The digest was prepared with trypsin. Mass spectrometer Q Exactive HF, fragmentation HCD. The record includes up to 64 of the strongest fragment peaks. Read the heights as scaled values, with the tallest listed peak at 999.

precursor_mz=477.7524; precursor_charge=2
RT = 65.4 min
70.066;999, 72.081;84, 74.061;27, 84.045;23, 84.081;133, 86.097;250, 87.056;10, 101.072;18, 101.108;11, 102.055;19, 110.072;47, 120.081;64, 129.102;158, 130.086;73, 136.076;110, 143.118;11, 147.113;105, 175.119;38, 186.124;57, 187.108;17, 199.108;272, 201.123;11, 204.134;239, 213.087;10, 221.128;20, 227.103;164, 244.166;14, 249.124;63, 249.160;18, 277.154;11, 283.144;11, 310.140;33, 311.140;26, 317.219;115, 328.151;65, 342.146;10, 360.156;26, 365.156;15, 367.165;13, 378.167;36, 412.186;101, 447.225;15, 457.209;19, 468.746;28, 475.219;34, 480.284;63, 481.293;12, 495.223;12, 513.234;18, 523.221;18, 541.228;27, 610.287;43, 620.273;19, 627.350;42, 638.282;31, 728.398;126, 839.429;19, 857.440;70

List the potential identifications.
1. PETFYIGK [very high, 99%]

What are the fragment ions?
imm(P) at 70.07, imm(T) at 74.06, imm(E-H2O) at 84.05, imm(K-NH3) at 84.08, imm(L/I) at 86.10, imm(K) at 101.11, imm(E) at 102.06, imm(F) at 120.08, y1-H2O at 129.10, y1-NH3 at 130.09, imm(Y) at 136.08, y1 at 147.11, y2-H2O at 186.12, y2-NH3 at 187.11, a2 at 199.11, y2 at 204.13, int(TF-CO) at 221.13, b2 at 227.10, int(TF) at 249.12, int(YI-CO) at 249.16, int(YI) at 277.15, int(FY-CO) at 283.14, b3-H2O at 310.14, int(FY) at 311.14, y3 at 317.22, b3 at 328.15, int(ETF-H2O) at 360.16, int(ETF) at 378.17, int(TFY) at 412.19, a4 at 447.23, b4-H2O at 457.21, p-H2O^2 at 468.75, b4 at 475.22, y4 at 480.28, int(ETFY) at 541.23, a5 at 610.29, b5-H2O at 620.27, y5 at 627.35, b5 at 638.28, y6 at 728.40, y7-H2O at 839.43, y7 at 857.44

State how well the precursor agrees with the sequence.
We calculate m/z 477.7502, so the error is +4.6 ppm.